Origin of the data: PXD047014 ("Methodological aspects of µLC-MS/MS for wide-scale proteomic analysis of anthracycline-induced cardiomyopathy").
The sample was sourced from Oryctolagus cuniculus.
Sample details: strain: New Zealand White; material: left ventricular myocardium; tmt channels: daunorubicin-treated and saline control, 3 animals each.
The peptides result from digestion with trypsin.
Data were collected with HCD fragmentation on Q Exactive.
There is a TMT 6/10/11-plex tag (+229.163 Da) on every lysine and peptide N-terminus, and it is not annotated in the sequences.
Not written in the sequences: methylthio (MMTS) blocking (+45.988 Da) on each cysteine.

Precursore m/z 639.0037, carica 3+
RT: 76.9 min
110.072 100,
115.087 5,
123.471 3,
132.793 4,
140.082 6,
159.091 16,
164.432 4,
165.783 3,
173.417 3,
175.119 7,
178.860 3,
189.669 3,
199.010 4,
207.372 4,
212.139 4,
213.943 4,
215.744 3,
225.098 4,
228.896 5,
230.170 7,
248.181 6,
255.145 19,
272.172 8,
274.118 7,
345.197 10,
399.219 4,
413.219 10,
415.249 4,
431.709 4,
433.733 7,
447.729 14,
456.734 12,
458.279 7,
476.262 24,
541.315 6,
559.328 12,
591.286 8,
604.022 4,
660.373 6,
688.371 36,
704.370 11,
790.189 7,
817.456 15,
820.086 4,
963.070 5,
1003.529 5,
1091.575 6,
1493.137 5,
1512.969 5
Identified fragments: 110.072 -> immonium H, 159.091 -> immonium W, 175.119 -> y1, 225.098 -> internal HS, 230.170 -> cleaved tag, 255.145 -> y2-NH3, 272.172 -> y2, 274.118 -> internal SW, 345.197 -> b1, 413.219 -> b5^2, 447.729 -> b6-H2O^2, 456.734 -> b6^2, 458.279 -> b2, 476.262 -> y4, 541.315 -> b3-H2O, 559.328 -> b3, 591.286 -> y5, 660.373 -> a4, 688.371 -> b4, 704.370 -> y6, 817.456 -> y7, 1003.529 -> y8
Proposed peptide: N[Deamidated]LTEHSWLLDGFPR
Match confidence: near certain, 99%
Theoretical neutral mass: 1913.9839 Da; Precursor error: +2.8 ppm; Bond coverage: 12 of 13; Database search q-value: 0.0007; Organism: Oryctolagus cuniculus; Order not fixed by the main ion series: G11-F12